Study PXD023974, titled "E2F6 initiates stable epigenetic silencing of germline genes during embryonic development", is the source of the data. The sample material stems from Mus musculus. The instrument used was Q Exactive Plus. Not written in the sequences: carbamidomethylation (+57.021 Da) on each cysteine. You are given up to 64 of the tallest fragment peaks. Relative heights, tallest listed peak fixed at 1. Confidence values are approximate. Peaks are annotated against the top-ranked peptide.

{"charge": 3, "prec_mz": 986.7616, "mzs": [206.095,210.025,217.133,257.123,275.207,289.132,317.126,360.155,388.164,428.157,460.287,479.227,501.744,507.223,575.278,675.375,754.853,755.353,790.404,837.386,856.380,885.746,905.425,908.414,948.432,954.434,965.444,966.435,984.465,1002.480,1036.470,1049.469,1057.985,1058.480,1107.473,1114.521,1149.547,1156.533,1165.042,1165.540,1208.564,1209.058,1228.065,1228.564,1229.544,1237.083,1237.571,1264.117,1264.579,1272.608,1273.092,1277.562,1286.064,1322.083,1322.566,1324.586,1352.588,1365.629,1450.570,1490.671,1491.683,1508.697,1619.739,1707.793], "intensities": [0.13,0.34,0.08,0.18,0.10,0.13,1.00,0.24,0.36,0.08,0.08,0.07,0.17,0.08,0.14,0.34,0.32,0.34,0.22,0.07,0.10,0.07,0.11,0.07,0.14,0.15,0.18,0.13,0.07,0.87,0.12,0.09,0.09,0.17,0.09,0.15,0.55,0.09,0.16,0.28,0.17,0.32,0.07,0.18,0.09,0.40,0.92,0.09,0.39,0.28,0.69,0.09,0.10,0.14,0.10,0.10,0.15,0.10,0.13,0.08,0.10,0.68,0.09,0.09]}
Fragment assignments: [(275.207, "y2 +KK"), (460.287, "y4 +NA"), (675.375, "y6 +SQ"), (790.404, "y7 +D"), (905.425, "y8 +D"), (1002.480, "y9 +P"), (501.744, "y9++"), (1149.547, "y10 +F"), (575.278, "y10++"), (1264.579, "y11 +D"), (1508.697, "y13 +PF"), (754.853, "y13++"), (1707.793, "y15 +AQ"), (966.435, "y17++ +SH"), (1286.064, "y23++"), (317.126, "b3 +MGQ"), (388.164, "b4 +A"), (1450.570, "b14"), (984.465, "y9-H2O"), (1490.671, "y13-H2O"), (1491.683, "y13-NH3"), (1619.739, "y14-NH3"), (1057.985, "y19-H3PO4++"), (1114.521, "y20-H3PO4++"), (1165.042, "y21-H3PO4++"), (1208.564, "y22-H3PO4++"), (1237.083, "y23-H3PO4++"), (428.157, "b5-NH3"), (1352.588, "b14-H3PO4"), (856.380, "b17-H3PO4++"), (289.132, "a3"), (257.123, "GQA internal"), (360.155, "PFD internal"), (507.223, "PFDF internal"), (755.353, "y13++ 13C"), (1058.480, "y19-H3PO4++ 13C"), (1165.540, "y21-H3PO4++ 13C"), (1209.058, "y22-H3PO4++ 13C"), (1237.571, "y23-H3PO4++ 13C")]
Sequence: MGQAGSTIS[+79.9663]NSHAQPFDFPDDSQNAKK, probability 80%; MGQAGSTISNS[+79.9663]HAQPFDFPDDSQNAKK, probability 15%
Protein: Gap junction alpha-1 protein (Gja1, P23242); Protein positions: 320-346; Taxon: Mus musculus; Precursor neutral mass: 2957.263 Da